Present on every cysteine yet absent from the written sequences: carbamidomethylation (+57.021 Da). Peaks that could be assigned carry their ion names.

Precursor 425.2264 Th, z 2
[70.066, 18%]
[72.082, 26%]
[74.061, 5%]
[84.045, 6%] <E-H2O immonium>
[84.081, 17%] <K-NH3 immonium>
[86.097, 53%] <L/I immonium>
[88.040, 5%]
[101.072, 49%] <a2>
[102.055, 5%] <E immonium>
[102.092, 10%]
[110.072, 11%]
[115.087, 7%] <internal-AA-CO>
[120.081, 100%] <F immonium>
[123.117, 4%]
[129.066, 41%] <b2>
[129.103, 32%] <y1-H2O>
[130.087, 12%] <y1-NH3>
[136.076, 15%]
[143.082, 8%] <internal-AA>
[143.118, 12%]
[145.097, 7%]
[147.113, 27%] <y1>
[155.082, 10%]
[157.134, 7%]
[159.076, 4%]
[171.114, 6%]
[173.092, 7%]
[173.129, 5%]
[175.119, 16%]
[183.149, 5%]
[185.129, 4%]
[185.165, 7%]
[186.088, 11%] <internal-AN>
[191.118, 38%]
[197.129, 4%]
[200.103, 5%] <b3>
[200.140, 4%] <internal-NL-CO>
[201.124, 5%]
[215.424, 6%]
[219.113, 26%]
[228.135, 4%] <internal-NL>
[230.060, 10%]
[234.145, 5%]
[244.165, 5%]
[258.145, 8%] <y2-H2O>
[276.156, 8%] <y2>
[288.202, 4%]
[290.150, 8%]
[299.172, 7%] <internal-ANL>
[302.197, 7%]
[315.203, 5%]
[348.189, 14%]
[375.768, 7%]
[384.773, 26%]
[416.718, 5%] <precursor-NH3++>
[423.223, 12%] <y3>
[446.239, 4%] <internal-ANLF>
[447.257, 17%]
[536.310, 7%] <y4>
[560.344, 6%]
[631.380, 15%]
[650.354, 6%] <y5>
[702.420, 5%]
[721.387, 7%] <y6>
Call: GAANLFEK (confidence 0.99)
PTMs: none
Calculated monoisotopic mass: 848.4392 Da
Mass error: -1.1 ppm
Backbone bonds with an ion: 6 of 7
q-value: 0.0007
Protein match: RRM domain-containing protein (Esi_0048_0093, D7G2P6)
Species: Ectocarpus siliculosus
Precursor neutral mass: 848.438 Da
Order not fixed by the main ion series: G1-A2

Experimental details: Taxon: Ectocarpus siliculosus. The study surveys histone post-translational modifications in the brown alga Ectocarpus by mass spectrometry of gel-purified histones. It combines this census with ChIP-seq and RNA-seq of sporophyte and gametophyte generations to relate histone marks to generation-biased gene expression. The deposited runs are identification runs. The sample: strain: Ec32; material: histones from isolated nuclei; extract: acid-extracted histones, SDS-PAGE gel band, protease digest. Peptides were produced with trypsin as the protease. Spectra were recorded on Q Exactive HF-X using HCD fragmentation.